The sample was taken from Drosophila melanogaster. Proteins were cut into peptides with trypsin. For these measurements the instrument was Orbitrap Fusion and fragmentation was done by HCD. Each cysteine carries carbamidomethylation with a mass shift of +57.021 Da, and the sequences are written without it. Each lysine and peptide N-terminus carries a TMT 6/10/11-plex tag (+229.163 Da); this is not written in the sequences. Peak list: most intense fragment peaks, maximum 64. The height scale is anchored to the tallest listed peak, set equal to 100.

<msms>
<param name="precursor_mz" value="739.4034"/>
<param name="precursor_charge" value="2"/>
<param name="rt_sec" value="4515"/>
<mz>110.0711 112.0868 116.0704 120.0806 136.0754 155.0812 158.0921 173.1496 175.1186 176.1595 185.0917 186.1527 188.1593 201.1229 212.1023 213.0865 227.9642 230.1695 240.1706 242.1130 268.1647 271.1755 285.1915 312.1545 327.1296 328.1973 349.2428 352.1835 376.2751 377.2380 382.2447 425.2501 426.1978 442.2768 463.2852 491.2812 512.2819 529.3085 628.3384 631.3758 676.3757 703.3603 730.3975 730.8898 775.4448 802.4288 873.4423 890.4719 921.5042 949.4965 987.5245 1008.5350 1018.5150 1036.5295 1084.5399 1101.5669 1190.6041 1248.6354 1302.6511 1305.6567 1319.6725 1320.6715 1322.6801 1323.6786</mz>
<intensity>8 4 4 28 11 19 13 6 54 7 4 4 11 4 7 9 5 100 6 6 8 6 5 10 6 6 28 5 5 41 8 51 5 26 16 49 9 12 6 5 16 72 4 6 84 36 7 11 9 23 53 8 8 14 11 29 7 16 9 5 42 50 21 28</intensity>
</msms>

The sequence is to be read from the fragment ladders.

The precursor sits at m/z 739.4034 with charge 2+, so the neutral mass is 1476.792 Da.

y series, read from the C-terminus, beginning at water plus a proton (19.018):
y1 175.1186: +156.1008 = R
y? 442.2768: +267.1582 = a gap that this step does not resolve
y? 529.3085: +87.0317 = S
y? 676.3757: +147.0672 = F
y? 775.4448: +99.0691 = V
y? 890.4719: +115.0271 = D
y? 987.5245: +97.0526 = P
y? 1101.5669: +114.0424 = N
Delta (MH+ - last y): 376.23 = F with the terminal +229.16

b fragments, read from the N-terminus, starting with one proton (1.007):
b1 377.2380: +376.2307 = F with the terminal +229.16
b2 491.2812: +114.0432 = N
b4 703.3603: +212.0791 = a gap (could be D + P, in either order)
b5 802.4288: +99.0685 = V
b6 949.4965: +147.0677 = F
b7 1036.5295: +87.0330 = S
b9 1190.6041: +154.0746 = a gap (could be G + P, in either order)
The last b ion falls 269.18 short of MH+ minus water, which corresponds to a gap (could be L/I + R, in either order)

The complement of y 175.1186 lies 113.08 from b 1190.6041: L/I

Combined: FNPDVFS[154.0746 Da]LR. These steps give only the mass of each gap. L = Leu or Ile.

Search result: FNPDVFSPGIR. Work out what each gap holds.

PG weighs 154.074, for the gap of 154.0746.
The whole peptide comes to 1476.793 Da, against 1476.792 measured.

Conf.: 0.99
Peak assignments:
175.12	y1
442.28	y4
529.31	y5
676.38	y6
775.44	y7
890.47	y8
987.52	y9
1101.57	y10
377.24	b1
491.28	b2
703.36	b4
802.43	b5
949.50	b6
1036.53	b7
1190.60	b9
158.09	y1-NH3
271.18	y2-NH3
328.20	y3-NH3
425.25	y4-NH3
512.28	y5-NH3
873.44	y8-NH3
1084.54	y10-NH3
1018.52	b7-H2O
349.24	a1
463.29	a2
921.50	a6
1008.54	a7
730.40	parent-H2O^2
730.89	parent-NH3^2
155.08	int(PG)
185.09	int(SP)
212.10	int(NP)
213.09	int(PD)
242.11	int(SPG)
268.16	int(PGI)
312.15	int(PDV)
327.13	int(NPD)
426.20	int(NPDV)
112.09	Imm-R-NH3
120.08	Imm-F
230.17	cleaved tag